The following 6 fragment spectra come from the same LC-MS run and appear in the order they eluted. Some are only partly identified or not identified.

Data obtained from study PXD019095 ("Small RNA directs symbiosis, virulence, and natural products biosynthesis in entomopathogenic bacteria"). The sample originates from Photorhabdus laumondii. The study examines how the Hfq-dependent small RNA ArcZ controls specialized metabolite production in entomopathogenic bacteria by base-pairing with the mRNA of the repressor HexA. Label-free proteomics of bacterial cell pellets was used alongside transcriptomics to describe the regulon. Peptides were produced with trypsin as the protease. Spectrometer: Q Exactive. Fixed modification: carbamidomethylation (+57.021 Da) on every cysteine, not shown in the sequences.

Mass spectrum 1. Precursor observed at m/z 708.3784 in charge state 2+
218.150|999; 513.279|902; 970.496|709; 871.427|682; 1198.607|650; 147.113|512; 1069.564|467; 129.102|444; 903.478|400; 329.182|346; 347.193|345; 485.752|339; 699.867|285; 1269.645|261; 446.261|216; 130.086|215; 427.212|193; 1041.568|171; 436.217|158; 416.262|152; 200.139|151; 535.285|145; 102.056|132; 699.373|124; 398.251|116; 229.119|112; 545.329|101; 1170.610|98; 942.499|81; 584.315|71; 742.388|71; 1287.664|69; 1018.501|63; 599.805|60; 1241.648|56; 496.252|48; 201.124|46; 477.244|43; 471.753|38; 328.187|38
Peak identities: imm E = 102.06; y1-H2O = 129.10; y1-NH3 = 130.09; y1 = 147.11; b2 = 201.12; int(VE) = 229.12; b3 = 329.18; y9-H2O^2+ = 485.75; y10-H2O^2+ = 535.29; y11-NH3^2+ = 599.81; precursor-H2O^2+ = 699.37; precursor-NH3^2+ = 699.87; y9-H2O = 970.50; y10-H2O = 1069.56; y11-NH3 = 1198.61; a12 = 1241.65; b12 = 1269.65
Putative peptide: ISQVEGQKVDANK
Confidence in the match: 0.40
Measured neutral mass: 1414.742 Da

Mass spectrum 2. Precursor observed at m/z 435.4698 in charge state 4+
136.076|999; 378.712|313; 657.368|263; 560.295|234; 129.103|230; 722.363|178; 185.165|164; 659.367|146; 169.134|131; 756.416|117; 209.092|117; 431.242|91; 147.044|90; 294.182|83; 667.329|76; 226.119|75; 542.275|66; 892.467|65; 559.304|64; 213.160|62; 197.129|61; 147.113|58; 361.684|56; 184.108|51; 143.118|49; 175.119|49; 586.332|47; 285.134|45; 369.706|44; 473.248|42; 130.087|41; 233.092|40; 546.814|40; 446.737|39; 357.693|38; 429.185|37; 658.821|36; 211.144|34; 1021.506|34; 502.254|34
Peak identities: no assignments
Putative peptide: no confident match
Measured neutral mass: 1737.850 Da

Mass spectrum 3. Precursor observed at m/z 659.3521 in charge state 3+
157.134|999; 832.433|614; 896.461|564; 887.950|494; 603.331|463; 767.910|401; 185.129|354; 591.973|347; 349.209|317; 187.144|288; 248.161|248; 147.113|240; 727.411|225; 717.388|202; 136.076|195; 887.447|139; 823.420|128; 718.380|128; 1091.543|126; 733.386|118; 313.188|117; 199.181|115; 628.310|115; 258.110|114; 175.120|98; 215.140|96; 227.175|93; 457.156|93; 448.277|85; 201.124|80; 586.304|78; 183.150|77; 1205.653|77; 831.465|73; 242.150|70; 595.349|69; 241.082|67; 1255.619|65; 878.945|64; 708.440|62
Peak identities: no assignments
Putative peptide: none found
Measured neutral mass: 1975.034 Da

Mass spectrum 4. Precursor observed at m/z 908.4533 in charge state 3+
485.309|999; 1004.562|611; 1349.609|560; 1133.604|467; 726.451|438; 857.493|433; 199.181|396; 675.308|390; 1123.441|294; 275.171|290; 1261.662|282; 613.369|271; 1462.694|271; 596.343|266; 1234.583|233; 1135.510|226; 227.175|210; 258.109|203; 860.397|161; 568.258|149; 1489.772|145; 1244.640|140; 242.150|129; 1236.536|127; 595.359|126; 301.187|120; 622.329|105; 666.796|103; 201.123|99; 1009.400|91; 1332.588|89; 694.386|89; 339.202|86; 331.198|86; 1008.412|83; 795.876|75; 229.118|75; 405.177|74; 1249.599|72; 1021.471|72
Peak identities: no assignments
Putative peptide: no peptide assigned
Measured neutral mass: 2722.338 Da

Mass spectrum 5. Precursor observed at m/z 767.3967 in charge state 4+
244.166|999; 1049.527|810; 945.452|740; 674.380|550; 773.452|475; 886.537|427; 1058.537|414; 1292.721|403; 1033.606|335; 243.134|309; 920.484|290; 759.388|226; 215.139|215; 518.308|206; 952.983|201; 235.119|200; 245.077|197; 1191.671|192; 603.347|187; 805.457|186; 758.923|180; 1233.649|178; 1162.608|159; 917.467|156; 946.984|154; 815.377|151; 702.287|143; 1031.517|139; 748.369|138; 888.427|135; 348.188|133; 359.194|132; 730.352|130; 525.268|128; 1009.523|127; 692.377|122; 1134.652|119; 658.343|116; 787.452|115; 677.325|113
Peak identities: no assignments
Putative peptide: not identified
Measured neutral mass: 3065.558 Da
Part of the spectrum fits: IETGTFLVAAAISGGK/2 at m/z 767.93, with b2 = 243.13; y4 = 348.19; y7 = 603.35; y8 = 674.38; y9 = 773.45; y10 = 886.54; y11 = 1033.61; y12 = 1134.65; y13 = 1191.67; y14 = 1292.72

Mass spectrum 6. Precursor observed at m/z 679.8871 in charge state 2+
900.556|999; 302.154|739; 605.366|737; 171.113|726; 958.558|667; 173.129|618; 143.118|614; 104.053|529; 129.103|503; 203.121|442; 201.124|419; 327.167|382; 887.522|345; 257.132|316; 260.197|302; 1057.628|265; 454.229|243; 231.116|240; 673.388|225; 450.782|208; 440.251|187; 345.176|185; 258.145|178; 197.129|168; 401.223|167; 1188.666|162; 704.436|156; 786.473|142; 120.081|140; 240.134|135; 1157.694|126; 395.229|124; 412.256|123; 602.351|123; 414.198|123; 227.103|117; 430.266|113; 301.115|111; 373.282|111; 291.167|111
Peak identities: imm M = 104.05; a2 = 143.12; b2 = 171.11; int(VM-CO) = 203.12; int(VM) = 231.12; y2 = 260.20; int(AND) = 301.12; b3 = 302.15; y3 = 373.28; b4 = 401.22; int(LAND) = 414.20; y5 = 602.35; y6 = 673.39; y7 = 786.47; y8 = 887.52; y9 = 958.56; y10 = 1057.63; y11 = 1188.67
Putative peptide: AVMVATLANDLKI
Confidence in the match: 0.98
Modified residues: none
Chemical formula: C60H107N15O18S
Share of listed intensity explained: 49%
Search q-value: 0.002
Protein's organism: Photorhabdus laumondii
Measured neutral mass: 1357.760 Da
Likely co-fragmented peptide: SLGSLPVVPLTFK/2 at m/z 679.41, with b2 = 201.12; b3 = 258.15; b4 = 345.18; y3 = 395.23; y5 = 605.37; y6 = 704.44; y8 = 900.56; y11 = 1157.69